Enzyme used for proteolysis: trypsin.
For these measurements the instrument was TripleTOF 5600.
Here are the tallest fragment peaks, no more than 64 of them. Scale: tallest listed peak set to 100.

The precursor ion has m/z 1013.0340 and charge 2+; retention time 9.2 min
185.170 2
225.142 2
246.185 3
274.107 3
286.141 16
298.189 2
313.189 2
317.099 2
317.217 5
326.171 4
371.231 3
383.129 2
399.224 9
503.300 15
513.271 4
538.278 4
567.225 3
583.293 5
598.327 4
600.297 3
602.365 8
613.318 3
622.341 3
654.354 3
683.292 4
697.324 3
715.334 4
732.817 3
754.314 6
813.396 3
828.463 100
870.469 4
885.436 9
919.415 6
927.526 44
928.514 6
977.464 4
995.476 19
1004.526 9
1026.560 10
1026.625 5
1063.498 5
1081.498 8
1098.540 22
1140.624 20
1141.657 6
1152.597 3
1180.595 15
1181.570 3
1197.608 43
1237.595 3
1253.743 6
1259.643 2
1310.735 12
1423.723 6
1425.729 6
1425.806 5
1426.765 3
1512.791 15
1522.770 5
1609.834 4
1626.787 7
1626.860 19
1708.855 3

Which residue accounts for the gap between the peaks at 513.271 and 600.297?
The match is serine (S): gap 87.026, residue mass 87.032.

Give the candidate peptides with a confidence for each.
DAVINSDGLNVVPEVWAVK - 99%

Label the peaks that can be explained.
246.185  y2+
317.217  y3+
503.300  y4+
602.365  y5+
828.463  y7+
927.526  y8+
1140.624  y10+
1253.743  y11+
1310.735  y12+
1512.791  y14+
1626.860  y15+
870.469  y16++
286.141  b3+
399.224  b4+
513.271  b5+
600.297  b6+
715.334  b7+
885.436  b9+
1098.540  b11+
1197.608  b12+
1423.723  b14+
1522.770  b15+
1708.855  b16+
1609.834  y15-NH3+
697.324  b7-H2O+
1081.498  b11-NH3+
1180.595  b12-NH3+
371.231  a4+
1004.526  parent-NH3++
313.189  int NVV
326.171  int VPE

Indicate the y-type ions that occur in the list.
y2, y3, y4, y5, y7, y8, y10, y11, y12, y14, y15 and y16.